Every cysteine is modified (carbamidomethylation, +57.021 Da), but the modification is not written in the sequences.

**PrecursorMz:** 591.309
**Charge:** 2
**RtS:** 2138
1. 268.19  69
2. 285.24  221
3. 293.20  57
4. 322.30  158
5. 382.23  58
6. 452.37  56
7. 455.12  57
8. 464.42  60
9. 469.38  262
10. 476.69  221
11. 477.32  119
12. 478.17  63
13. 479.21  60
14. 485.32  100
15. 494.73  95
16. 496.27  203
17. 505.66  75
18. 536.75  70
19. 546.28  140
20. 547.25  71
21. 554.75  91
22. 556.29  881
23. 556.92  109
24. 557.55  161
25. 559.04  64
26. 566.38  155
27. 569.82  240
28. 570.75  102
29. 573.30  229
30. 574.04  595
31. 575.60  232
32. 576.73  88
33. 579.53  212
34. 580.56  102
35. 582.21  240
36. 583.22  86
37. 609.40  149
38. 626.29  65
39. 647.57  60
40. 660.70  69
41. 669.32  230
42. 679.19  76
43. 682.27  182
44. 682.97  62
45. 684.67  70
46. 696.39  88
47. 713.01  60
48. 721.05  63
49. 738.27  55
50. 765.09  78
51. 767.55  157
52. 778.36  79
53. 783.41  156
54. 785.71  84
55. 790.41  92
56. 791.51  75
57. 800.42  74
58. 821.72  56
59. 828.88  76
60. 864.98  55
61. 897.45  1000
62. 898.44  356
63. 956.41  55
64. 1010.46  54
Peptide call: NGLNNISFFR [99%]
Mods: none; Chemical formula: C53H80N16O15; Calculated monoisotopic mass: 1180.5989 Da; Explained intensity: 45%; Cleavages seen: 7 of 9; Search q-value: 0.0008; Protein's organism: Trypanosoma brucei; Neutral mass: 1180.603 Da
Peak identities: 322.30 = y2+ | 469.38 = y3+ | 556.29 = y4+ | 669.32 = y5+ | 783.41 = y6+ | 897.45 = y7+ | 1010.46 = y8+ | 285.24 = b3+ | 626.29 = b6+ | 452.37 = y3-NH3+ | 268.19 = b3-NH3+ | 382.23 = b4-NH3+ | 496.27 = b5-NH3+ | 609.40 = b6-NH3+ | 696.39 = b7-NH3+ | 582.21 = precursor-H2O++ | 898.44 = y7+ 13C

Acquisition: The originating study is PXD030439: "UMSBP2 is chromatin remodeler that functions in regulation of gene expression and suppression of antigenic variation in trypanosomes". Taxon: Trypanosoma brucei. Sample conditions: material: cell lysate; treatment: affinity pull-down with TbUMSBP2 bait; extract: high-salt eluate, SDS-PAGE gel band, tryptic digest. Enzyme: trypsin. Mass spectrometer: LTQ Orbitrap. Fragmentation method: CID. Low-resolution MS/MS; allow 0.5 m/z on fragment masses.